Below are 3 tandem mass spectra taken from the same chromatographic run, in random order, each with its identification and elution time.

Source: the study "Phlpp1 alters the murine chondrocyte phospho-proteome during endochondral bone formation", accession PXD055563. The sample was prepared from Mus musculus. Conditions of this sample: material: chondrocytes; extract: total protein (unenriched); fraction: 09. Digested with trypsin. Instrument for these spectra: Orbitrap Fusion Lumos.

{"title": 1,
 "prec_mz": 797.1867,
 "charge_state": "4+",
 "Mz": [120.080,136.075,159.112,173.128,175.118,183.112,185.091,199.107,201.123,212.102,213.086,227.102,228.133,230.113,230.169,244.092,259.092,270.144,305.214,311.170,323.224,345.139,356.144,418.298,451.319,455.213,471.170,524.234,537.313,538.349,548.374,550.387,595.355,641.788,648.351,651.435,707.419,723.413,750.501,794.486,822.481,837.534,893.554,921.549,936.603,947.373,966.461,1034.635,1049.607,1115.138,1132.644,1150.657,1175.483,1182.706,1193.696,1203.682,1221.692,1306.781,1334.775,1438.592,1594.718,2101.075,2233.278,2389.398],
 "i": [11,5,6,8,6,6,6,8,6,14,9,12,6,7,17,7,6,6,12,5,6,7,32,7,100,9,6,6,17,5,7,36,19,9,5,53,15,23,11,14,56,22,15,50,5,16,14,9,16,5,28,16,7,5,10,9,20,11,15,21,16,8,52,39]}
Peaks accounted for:
173.128 LS-CO internal
175.118 b3-H2O++
183.112 LS-H2O internal
185.091 DP-CO internal
199.107 PE-CO internal
201.123 LS internal
212.102 QT-H2O internal
213.086 DP internal
227.102 PE internal
228.133 QV internal
230.113 QT internal
244.092 DQ internal
259.092 EE internal
305.214 intact tag
345.139 TQD internal
356.144 PEE internal
451.319 y1
455.213 PEEV internal
471.170 DPEE internal
550.387 y2
595.355 b5
651.435 y3
723.413 b6
750.501 y4
794.486 a7
822.481 b7
837.534 y5
893.554 a8
921.549 b8
936.603 y6
1049.607 b9
1132.644 b10-H2O
1150.657 b10
1193.696 a11
1203.682 b11-H2O
1221.692 b11
1306.781 a12
1334.775 b12
Peptide: RPLIDQVVQTALSETQDPEEVSVTVK[+304.2071]
P(correct): 99%
RT (min): 112.5

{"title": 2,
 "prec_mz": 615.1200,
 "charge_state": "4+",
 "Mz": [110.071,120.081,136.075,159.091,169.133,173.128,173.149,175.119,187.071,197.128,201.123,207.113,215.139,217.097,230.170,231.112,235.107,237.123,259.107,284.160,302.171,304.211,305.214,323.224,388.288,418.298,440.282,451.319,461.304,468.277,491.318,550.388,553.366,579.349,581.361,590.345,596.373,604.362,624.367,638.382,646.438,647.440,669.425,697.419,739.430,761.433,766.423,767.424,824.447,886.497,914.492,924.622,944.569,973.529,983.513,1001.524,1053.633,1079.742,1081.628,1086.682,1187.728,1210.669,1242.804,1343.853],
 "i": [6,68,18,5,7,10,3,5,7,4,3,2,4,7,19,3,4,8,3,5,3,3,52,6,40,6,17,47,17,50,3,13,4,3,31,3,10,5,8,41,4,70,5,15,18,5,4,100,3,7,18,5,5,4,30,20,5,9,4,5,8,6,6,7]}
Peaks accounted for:
120.081 imm. F
136.075 imm. Y
169.133 PV-CO internal
173.128 SI-CO internal
187.071 GE internal
197.128 PV internal
201.123 SI internal
207.113 FS-CO internal
215.139 IT internal
217.097 FS-H2O internal
235.107 FS internal
284.160 SIT-H2O internal
302.171 SIT internal
305.214 intact tag
440.282 a1
451.319 y1
468.277 b1
550.388 y2
553.366 a2
581.361 b2
596.373 YK[+304.2071] internal
638.382 b3
647.440 y3
697.419 TYK[+304.2071] internal
739.430 a4
767.424 b4
886.497 a5
914.492 b5
973.529 a6
983.513 b6-H2O
1001.524 b6
1079.742 y4
1242.804 y5
1343.853 y6
Peptide: [+304.2071]-YLGEFSITYK[+304.2071]PVK[+304.2071]
P(correct): 99%
RT (min): 99.6

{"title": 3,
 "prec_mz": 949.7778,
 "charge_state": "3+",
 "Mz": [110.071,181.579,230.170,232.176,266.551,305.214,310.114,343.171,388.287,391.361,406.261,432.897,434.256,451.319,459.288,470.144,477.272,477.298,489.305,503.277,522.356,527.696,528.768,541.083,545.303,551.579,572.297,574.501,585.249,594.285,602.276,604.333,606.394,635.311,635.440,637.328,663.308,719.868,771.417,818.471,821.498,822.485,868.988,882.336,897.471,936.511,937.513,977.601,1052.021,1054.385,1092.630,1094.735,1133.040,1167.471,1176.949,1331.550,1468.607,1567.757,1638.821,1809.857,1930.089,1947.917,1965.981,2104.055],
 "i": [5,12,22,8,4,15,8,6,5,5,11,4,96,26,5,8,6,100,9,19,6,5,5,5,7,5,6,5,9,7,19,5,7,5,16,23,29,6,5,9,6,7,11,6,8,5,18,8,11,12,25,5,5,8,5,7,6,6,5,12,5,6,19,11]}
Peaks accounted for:
110.071 imm. H
305.214 intact tag
310.114 HGD internal
343.171 DRA internal
406.261 a1
434.256 b1
451.319 y1
470.144 C[+57.0215]HGD internal
489.305 y6++
522.356 y2
527.696 b6++
585.249 b2
604.333 y8++
635.440 y3
719.868 y10++
821.498 y5
882.336 b4
897.471 y13++
977.601 y6
1052.021 y16++
1054.385 b6
1092.630 y7
1167.471 b7
1567.757 y11
1965.981 y15
Peptide: [+304.2071]-EC[+47.9847]C[+57.0215]HGDLLEC[+57.0215]ADDRADLAK[+304.2071]
P(correct): 90%
RT (min): 72.8